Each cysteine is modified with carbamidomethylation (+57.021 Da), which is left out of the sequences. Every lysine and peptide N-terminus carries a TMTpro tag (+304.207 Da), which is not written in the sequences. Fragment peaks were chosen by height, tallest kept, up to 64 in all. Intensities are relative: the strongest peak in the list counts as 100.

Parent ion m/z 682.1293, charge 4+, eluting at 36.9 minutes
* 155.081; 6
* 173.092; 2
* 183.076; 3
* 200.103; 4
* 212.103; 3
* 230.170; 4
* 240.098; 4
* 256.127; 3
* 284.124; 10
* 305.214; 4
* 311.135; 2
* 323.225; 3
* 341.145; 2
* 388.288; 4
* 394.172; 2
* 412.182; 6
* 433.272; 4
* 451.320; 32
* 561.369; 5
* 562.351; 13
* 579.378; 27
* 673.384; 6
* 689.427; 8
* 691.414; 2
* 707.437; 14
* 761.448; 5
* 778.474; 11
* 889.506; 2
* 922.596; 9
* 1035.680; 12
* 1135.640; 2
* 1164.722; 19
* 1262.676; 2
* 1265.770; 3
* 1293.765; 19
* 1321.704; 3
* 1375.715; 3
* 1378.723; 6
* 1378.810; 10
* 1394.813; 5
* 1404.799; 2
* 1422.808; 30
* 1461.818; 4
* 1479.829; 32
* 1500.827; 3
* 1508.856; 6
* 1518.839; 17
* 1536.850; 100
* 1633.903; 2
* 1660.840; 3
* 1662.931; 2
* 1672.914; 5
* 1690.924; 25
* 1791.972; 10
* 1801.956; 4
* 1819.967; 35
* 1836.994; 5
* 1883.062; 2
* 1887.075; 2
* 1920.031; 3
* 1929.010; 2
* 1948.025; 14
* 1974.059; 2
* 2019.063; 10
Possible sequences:
- QGKLEEEGGPGEQAQQK, high
Precursor error: +0.6 ppm
Protein's organism: Rattus norvegicus
Order not shown by the fragments: G2-K3
Annotation:
ion	m/z
internal GP	155.081
internal QA	200.103
internal GGP	212.103
internal PGE	284.124
tag ion	305.214
internal EGGP	341.145
internal PGEQ	412.182
b1	433.272
y1	451.320
y2-18	561.369
y2-17	562.351
y2	579.378
y3-18	689.427
y3	707.437
y4-17	761.448
y4	778.474
y5-17	889.506
b3	922.596
b4	1035.680
b5	1164.722
a6	1265.770
b6	1293.765
a7	1394.813
b7-18	1404.799
b7	1422.808
b8-18	1461.818
b8	1479.829
a9	1508.856
b9-18	1518.839
b9	1536.850
b10	1633.903
a11	1662.931
b11-18	1672.914
b11	1690.924
a12	1791.972
b12-18	1801.956
b12	1819.967
a13	1920.031
b13	1948.025
b14	2019.063

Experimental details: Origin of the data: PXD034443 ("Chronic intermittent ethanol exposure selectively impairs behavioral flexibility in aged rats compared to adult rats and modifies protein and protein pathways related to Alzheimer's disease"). Organism of origin: Rattus norvegicus. The sample: material: hippocampus; time: aged (70 weeks old at start); tmt mix: ethanol gavage and water gavage rats; fraction: 21. Protein cleavage by trypsin. Data acquired on Q Exactive HF.